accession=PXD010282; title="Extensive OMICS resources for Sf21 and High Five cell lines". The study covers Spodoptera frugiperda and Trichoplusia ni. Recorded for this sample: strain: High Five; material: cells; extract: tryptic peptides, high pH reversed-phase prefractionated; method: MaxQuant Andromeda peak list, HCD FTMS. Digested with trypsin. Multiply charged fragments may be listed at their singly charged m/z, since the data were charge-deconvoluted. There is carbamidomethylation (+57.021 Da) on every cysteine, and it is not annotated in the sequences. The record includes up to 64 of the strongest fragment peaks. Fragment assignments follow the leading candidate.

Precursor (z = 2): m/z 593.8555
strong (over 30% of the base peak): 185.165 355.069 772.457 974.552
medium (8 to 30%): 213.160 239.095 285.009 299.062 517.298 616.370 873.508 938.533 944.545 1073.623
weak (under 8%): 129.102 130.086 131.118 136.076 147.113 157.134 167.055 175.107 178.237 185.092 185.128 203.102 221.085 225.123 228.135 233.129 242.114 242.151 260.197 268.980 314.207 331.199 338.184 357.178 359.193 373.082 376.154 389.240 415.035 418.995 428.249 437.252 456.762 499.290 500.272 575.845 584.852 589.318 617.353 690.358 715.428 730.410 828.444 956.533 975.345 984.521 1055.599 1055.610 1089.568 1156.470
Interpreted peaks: 147.113 y1 +K | 260.197 y2 +L | 389.240 y3 +E | 517.298 y4 +Q | 616.370 y5 +V | 715.428 y6 +V | 772.457 y7 +G | 873.508 y8 +T | 437.252 y8^2 | 974.552 y9 +T | 1073.623 y10 +V | 213.160 b2 +LV | 314.207 b3 +T | 129.102 y1-H2O | 130.086 y1-NH3 | 499.290 y4-H2O | 500.272 y4-NH3 | 428.249 y8-H2O^2 | 956.533 y9-H2O | 1055.610 y10-H2O | 185.165 a2 | 584.852 p-H2O^2 | 175.107 internal TT-CO | 185.092 internal TT-H2O | 203.102 internal TT | 228.135 internal VQ | 357.178 internal VQE | 359.193 internal VTTG
Ranked matches: {"LVTTGVVQELK": "high, 99%"}
Chemical formula: C53H95N13O17
Monoisotopic mass: 1185.6969 Da
Precursor mass error: -0.4 ppm
Bond coverage: 10 of 10
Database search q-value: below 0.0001